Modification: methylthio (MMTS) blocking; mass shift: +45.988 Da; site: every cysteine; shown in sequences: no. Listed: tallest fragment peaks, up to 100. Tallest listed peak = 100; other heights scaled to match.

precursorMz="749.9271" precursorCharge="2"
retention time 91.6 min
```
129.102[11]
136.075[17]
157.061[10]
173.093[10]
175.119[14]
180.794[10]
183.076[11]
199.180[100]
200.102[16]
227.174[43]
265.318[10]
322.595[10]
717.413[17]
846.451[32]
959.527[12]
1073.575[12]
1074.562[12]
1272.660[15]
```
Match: LIAQNLELNETIK
Match confidence: strong
Not ruled out: none
Theoretical neutral mass: 1497.8403 Da; Intensity explained: 71%; Bond coverage: 5 of 12; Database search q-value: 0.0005; Protein's organism: Homo sapiens; Precursor neutral mass: 1497.840 Da
Assigned peaks:
- 199.180: a2
- 227.174: b2
- 846.451: y7
- 717.413: y6
- 200.102: int AQ
- 1272.660: y11
- 1073.575: y9
- 959.527: y8
- 129.102: y1-H2O

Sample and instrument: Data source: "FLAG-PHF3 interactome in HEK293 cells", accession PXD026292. Material from Homo sapiens was analysed. The sample: strain: HEK293T; material: cells (anti-FLAG immunoprecipitate); treatment: empty vector control; time: 48 h after transfection; extract: glycine eluate, trypsin digest. Digestion of the proteins employed trypsin. The instrument was Q Exactive, and the fragmentation method was HCD.